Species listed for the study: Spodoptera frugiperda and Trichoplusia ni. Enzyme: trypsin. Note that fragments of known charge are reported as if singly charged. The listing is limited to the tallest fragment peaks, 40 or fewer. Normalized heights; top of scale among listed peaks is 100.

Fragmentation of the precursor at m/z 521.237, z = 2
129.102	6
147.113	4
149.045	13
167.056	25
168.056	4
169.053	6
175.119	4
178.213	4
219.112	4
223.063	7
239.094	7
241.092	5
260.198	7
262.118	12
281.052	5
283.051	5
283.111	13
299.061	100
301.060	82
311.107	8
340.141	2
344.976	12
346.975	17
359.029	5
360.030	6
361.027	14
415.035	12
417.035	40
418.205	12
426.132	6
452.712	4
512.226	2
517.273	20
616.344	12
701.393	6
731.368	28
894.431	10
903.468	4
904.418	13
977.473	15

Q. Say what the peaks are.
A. y1 +R at 175.12; y4 +AGD at 418.21; y5 +V at 517.27; y6 +V at 616.34; y7 +D at 731.37; y8 +Y at 894.43; b2 +M(ox)Y at 311.11; b3 +D at 426.13; a2 at 283.11; parent-H2O^2 at 512.23

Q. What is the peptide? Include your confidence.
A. M(ox)YDVVAGDR
ID confidence: confident, 99%